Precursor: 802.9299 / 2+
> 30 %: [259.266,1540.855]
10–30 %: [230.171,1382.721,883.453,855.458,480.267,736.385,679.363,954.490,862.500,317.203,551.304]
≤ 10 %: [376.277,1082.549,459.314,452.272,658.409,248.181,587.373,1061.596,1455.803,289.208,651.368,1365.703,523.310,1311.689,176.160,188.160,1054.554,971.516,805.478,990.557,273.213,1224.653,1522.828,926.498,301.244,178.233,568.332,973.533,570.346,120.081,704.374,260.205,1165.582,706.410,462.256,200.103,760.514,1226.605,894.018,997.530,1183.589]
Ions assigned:
  230.171 whole tag
  883.453 b6
  855.458 a6
  480.267 b2
  736.385 b5
  679.363 b4
  954.490 b7
  862.500 y6-CH4SO
  317.203 b1
  551.304 b3
  376.277 y1
  1082.549 b8
  459.314 y2-CH4SO
  452.272 a2
  658.409 y4-CH4SO
  587.373 y3-CH4SO
  1061.596 y8-CH4SO
  289.208 a1
  651.368 y3
  523.310 y2
  1054.554 y7
  805.478 y5-CH4SO
  990.557 y7-CH4SO
  1224.653 y9-CH4SO
  926.498 y6
  120.081 immonium F
  1165.582 b9-CH4SO
  462.256 b2-H2O
Top candidate: [TMT6plex]-SYAQGFAQM[Oxidation]K[TMT6plex]
Chance of being right: 0.99
Molecular formula: C66[13C]8H115N15[15N]2O20S
Calculated mass: 1603.8434 Da
Precursor error: +1.1 ppm
Backbone bonds with an ion: 9 of 9
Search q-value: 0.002
Protein: 6-phosphogluconate dehydrogenase, NADP(+)-dependent, decarboxylating (gndA, P80859)
Protein positions: 333-342
Taxon: Bacillus subtilis
Observed mass: 1603.845 Da
Order not shown by the fragments: none

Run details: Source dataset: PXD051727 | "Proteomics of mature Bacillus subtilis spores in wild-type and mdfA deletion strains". The sample was sourced from Bacillus subtilis PY79. Sample details: strain: PY79; material: mature spores; extract: high pH reversed-phase peptide fraction; fraction: 5. Digested with trypsin. Source instrument: Orbitrap Fusion.